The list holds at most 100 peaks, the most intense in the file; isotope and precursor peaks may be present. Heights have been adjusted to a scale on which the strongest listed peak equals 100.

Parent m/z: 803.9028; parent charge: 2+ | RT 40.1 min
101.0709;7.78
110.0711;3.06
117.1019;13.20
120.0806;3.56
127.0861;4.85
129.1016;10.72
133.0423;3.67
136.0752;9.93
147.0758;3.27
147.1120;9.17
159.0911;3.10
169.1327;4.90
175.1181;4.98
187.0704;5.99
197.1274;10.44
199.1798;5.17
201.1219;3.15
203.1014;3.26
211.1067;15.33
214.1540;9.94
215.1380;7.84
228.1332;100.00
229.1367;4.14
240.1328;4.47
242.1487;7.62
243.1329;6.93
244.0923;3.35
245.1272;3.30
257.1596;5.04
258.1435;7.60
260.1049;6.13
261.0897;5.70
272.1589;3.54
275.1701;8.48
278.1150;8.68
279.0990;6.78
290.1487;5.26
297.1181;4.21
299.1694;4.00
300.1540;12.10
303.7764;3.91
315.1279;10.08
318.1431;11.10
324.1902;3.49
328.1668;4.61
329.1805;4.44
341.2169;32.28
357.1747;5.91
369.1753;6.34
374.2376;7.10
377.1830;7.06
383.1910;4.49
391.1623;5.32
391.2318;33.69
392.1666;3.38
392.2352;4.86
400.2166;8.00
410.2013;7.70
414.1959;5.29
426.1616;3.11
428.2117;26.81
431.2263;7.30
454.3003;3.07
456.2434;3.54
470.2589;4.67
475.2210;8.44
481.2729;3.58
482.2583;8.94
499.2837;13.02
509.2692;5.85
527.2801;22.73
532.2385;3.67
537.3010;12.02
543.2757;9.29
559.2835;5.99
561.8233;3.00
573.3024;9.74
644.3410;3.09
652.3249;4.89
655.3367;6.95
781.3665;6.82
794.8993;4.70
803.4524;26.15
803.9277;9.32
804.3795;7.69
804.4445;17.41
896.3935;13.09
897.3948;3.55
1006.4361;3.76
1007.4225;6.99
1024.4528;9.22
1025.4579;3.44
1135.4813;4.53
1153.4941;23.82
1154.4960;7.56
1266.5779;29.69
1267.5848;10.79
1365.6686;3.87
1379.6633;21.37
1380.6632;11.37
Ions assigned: y1 +K = 147.1120; y2 +Q = 275.1701; y3 +V = 374.2376; y4 +Y = 537.3010; y5 +D = 652.3249; y6 +E = 781.3665; y7 +D = 896.3935; y8 +Q = 1024.4528; y9 +E = 1153.4941; y10 +L = 1266.5779; y11 +I = 1379.6633; b2 +VQ = 228.1332; b3 +I = 341.2169; b4 +L = 454.3003; y1-H2O = 129.1016; y2-H2O = 257.1596; y2-NH3 = 258.1435; y8-H2O = 1006.4361; y8-NH3 = 1007.4225; y9-H2O = 1135.4813; b2-NH3 = 211.1067; b3-NH3 = 324.1902; prec-H2O²⁺ = 794.8993; int(QI-CO) = 214.1540; int(LE-CO) = 215.1380; int(QI) = 242.1487; int(LE) = 243.1329; int(QD) = 244.0923; immonium Q = 101.0709; immonium Y = 136.0752; b2+i = 229.1367; y7+i = 897.3948; y8+i = 1025.4579; y9+i = 1154.4960; y10+i = 1267.5848; y11+i = 1380.6632
Candidates:
1. VQILEQDEDYVQK (99%)
Formula: C70H111N17O26 | Monoisotopic mass: 1605.7886 Da | Explained intensity: 48% | Protein match: Nucleobindin-2-like (LOC116300255, A0A6P8IEY0) | Measured neutral mass: 1605.791 Da

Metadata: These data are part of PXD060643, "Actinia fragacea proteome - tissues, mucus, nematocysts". organism=Actinia fragacea. Recorded for this sample: extract: SDT buffer protein extract, trypsin digest. Peptides were produced with trypsin as the protease. Spectra were recorded on Q Exactive HF using HCD fragmentation.